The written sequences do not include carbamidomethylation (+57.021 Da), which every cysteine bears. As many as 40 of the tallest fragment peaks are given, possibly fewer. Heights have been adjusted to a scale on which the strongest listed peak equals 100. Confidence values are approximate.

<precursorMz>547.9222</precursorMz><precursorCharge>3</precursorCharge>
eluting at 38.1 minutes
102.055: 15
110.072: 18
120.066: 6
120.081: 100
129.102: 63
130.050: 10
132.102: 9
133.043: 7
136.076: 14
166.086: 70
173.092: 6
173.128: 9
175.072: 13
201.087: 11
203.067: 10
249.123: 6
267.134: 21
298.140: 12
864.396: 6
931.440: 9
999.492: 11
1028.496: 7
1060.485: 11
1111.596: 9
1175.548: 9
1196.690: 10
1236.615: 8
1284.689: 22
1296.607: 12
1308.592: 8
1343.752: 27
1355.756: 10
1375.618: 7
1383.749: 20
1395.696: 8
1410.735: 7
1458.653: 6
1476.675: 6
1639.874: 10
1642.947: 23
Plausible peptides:
1) DSICQRSKAEAETF	90%
PTMs: only the fixed ones; Monoisotopic mass: 1640.7464 Da; Precursor mass error: -1.0 ppm; Bond coverage: 4 of 13; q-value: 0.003; Source protein: Keratin, type II cytoskeletal 1 (Krt1, P04104); Protein positions: 367-380; Order not shown by the fragments: D1-S2, I3-E10, A11-E12
Ions assigned:
102.055: 15 [immonium E]
110.072: 18 [?]
120.066: 6 [?]
120.081: 100 [immonium F]
129.102: 63 [?]
130.050: 10 [?]
132.102: 9 [?]
133.043: 7 [immonium C(cam)]
136.076: 14 [?]
166.086: 70 [y1]
173.092: 6 [int. AE-CO]
173.128: 9 [?]
175.072: 13 [a2]
201.087: 11 [int. AE]
203.067: 10 [b2]
249.123: 6 [y2-H2O]
267.134: 21 [y2]
298.140: 12 [b3-H2O]
864.396: 6 [?]
931.440: 9 [?]
999.492: 11 [?]
1028.496: 7 [b9-H2O]
1060.485: 11 [?]
1111.596: 9 [?]
1175.548: 9 [b10]
1196.690: 10 [?]
1236.615: 8 [?]
1284.689: 22 [?]
1296.607: 12 [?]
1308.592: 8 [y11-H2O]
1343.752: 27 [?]
1355.756: 10 [?]
1375.618: 7 [b12]
1383.749: 20 [?]
1395.696: 8 [?]
1410.735: 7 [?]
1458.653: 6 [b13-H2O]
1476.675: 6 [b13]
1639.874: 10 [?]
1642.947: 23 [?]

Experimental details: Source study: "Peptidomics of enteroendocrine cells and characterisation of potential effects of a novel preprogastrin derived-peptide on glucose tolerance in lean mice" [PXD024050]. Origin (species): Mus musculus. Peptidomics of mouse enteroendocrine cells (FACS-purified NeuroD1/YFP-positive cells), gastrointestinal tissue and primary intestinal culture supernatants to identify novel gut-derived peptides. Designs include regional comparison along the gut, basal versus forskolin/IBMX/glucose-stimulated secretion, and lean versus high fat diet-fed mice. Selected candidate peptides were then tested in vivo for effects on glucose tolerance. The samples were not digested with a protease. What were the spectra measured on? Q Exactive.